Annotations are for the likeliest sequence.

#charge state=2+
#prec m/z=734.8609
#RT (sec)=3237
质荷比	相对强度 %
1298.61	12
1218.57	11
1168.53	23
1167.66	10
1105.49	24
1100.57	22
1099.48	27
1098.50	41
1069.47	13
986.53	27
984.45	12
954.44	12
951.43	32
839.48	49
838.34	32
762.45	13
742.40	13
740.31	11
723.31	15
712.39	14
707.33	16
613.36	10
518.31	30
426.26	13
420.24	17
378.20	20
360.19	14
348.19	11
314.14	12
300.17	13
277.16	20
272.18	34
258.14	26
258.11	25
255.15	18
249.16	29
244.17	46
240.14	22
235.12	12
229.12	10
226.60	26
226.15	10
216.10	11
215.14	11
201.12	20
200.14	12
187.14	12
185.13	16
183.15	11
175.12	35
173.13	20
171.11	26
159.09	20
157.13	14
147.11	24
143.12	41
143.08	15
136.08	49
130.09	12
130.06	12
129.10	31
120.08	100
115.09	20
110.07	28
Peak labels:
| m/z | ion |
|---|---|
| 175.12 | y1 |
| 723.31 | y7 |
| 838.34 | y8 |
| 951.43 | y9 |
| 1098.50 | y10 |
| 1298.61 | y12 |
| 171.11 | b2 |
| 258.14 | b3 |
| 240.14 | b3-H2O |
| 143.12 | a2 |
| 216.10 | internal TGG |
| 348.19 | internal SIF |
| 120.08 | F immonium |
Interpretation: AVSIFIDMDSTGGR [high, 99%]
Precursor error: +3.0 ppm
Cleavages seen: 7 of 13
Order not shown by the fragments: A1-V2, M8-G13

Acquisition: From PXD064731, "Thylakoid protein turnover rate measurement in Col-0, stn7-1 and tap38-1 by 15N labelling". Sampled organism(s): Arabidopsis thaliana. Sample details: strain: Col-0; genotype: wild type; treatment: 15N metabolic labelling. Protease used: trypsin. Which instrument and fragmentation? Orbitrap Exploris 240 and HCD.